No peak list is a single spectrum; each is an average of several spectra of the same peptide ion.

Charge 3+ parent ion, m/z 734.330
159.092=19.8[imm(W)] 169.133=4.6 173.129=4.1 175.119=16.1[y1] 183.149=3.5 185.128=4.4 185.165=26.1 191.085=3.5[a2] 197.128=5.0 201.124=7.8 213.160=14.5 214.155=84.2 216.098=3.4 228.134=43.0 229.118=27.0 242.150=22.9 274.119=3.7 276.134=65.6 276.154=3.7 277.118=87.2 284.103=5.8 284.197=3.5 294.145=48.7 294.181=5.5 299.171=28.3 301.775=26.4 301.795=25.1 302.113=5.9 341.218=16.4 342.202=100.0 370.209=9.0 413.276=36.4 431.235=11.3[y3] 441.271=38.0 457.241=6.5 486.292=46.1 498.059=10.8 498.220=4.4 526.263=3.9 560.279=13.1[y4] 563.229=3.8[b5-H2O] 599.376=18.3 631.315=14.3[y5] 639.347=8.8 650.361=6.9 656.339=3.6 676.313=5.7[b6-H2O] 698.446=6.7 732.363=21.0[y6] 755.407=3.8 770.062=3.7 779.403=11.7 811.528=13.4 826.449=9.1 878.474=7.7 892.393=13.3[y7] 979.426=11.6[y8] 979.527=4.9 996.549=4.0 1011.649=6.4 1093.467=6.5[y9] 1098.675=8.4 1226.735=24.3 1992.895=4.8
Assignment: MSFNTIIDWNSC[+57.0215]TAEQQR (90%)
Mods: carbamidomethylation on C12; Calculated monoisotopic mass: 2199.9677 Da; Intensity explained: 13%; Order not shown by the fragments: M1-W9

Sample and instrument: The sample comes from Escherichia coli. Fragmentation mode: HCD.